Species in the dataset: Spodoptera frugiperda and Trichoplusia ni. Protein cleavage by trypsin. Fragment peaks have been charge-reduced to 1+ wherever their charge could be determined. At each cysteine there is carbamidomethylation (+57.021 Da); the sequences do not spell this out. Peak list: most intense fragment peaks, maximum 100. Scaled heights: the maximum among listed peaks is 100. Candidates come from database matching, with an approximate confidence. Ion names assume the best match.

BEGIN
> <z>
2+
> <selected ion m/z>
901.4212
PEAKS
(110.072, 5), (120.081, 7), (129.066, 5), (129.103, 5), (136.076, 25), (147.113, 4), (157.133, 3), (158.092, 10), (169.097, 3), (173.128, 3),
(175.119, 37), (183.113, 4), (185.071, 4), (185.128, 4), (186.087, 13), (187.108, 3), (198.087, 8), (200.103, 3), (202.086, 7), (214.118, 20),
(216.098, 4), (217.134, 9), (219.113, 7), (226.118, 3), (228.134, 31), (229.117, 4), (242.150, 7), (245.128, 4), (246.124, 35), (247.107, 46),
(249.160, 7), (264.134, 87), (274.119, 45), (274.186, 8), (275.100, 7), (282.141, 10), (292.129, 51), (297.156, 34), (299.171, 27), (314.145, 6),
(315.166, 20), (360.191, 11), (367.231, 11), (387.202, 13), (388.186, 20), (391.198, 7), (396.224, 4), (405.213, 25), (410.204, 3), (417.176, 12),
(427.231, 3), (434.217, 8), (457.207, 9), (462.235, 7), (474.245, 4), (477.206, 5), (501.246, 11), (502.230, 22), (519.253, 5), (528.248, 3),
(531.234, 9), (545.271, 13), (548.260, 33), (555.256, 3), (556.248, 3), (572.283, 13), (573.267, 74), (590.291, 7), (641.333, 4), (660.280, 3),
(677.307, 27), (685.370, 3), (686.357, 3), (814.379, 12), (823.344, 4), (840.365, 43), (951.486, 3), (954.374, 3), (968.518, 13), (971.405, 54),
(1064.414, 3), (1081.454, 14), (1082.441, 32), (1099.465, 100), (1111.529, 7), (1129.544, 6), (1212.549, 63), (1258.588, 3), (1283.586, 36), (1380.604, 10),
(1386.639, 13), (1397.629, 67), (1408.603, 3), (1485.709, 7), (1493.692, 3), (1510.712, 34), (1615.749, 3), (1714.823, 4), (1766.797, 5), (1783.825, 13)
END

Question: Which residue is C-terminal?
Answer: Arginine, symbol R.

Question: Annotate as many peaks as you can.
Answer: 175.119 y1 +R; 274.186 y2 +V; 434.217 y3 +C; 548.260 y4 +N; 677.307 y5 +E; 840.365 y6 +Y; 971.405 y7 +M; 1099.465 y8 +Q; 1212.549 y9 +I; 1283.586 y10 +A; 1397.629 y11 +N; 1510.712 y12 +I; 292.129 b2 +QY; 405.213 b3 +I; 519.253 b4 +N; 590.291 b5 +A; 158.092 y1-NH3; 531.234 y4-NH3; 660.280 y5-NH3; 823.344 y6-NH3; 954.374 y7-NH3; 477.206 y7-H2O 2+; 1081.454 y8-H2O; 1082.441 y8-NH3; 1380.604 y11-NH3; 1493.692 y12-NH3; 274.119 b2-H2O; 275.100 b2-NH3; 387.202 b3-H2O; 388.186 b3-NH3; 501.246 b4-H2O; 502.230 b4-NH3; 572.283 b5-H2O; 573.267 b5-NH3; 685.370 b6-H2O; 686.357 b6-NH3; 264.134 a2; 157.133 internal AI-CO; 185.128 internal AI; 186.087 internal NA; 228.134 internal IN; 242.150 internal IQ; 299.171 internal INA; 391.198 internal YIN; 427.231 internal NAIQ; 462.235 internal YINA; 136.076 Imm-Y

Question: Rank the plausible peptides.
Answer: QYINAIQMYENCVR
Confidence: 99%

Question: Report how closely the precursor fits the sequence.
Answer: With a calculated m/z of 901.4216, the error comes to -0.5 ppm.

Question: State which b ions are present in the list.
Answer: b2, b3, b4 and b5.